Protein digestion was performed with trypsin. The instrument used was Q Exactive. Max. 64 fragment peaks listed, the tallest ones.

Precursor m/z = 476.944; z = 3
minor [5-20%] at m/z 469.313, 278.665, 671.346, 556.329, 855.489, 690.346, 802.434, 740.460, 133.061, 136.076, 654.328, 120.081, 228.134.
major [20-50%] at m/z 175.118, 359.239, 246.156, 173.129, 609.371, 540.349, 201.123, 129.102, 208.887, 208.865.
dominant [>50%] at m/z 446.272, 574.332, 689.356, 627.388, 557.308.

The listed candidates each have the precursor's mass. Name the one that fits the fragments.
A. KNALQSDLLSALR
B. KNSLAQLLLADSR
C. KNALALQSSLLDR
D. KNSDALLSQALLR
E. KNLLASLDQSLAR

E.

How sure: 99%
Identified fragments:
  173.129 internal-SL-CO
  175.118 y1
  201.123 internal-SL
  228.134 internal-NL
  246.156 y2
  278.665 y5-H2O++
  359.239 y3
  446.272 y4
  469.313 b4
  540.349 b5
  556.329 y5-H2O
  557.308 y5-NH3
  574.332 y5
  609.371 b6-H2O
  627.388 b6
  671.346 y6-H2O
  689.356 y6
  740.460 b7
  802.434 y7
  855.489 b8